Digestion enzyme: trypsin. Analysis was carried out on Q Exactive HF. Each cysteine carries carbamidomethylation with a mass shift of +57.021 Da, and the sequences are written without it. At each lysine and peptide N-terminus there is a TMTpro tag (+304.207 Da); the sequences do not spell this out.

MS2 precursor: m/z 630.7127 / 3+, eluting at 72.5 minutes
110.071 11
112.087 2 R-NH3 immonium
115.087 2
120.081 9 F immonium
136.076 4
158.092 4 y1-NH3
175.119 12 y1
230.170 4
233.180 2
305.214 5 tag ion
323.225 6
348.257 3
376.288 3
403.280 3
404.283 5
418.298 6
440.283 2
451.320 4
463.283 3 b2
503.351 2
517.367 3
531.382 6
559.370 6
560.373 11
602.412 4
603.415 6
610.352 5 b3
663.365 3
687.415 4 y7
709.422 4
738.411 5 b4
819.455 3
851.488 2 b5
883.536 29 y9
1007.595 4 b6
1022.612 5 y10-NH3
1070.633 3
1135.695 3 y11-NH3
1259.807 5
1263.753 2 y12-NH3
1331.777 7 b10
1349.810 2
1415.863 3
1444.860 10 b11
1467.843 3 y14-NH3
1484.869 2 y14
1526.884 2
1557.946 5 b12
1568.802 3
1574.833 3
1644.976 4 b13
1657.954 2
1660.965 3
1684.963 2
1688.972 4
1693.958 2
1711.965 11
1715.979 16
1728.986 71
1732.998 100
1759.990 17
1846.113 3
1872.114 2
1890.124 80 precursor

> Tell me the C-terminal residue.
Arginine (R)

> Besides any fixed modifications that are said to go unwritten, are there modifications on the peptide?
No, none to report.

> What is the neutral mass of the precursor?
It is 1889.116 Da, since (m/z − 1.00728) × 3 gives that value.

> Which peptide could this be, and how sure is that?
TGFQLRPVAGLLSAR
Assignment confidence: 0.99

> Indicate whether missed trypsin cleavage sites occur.
No site was missed.

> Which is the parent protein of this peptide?
Tyrosine 3-monooxygenase (Th, P04177), residues 284 to 298.

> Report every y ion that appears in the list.
y1, y7, y9 and y14.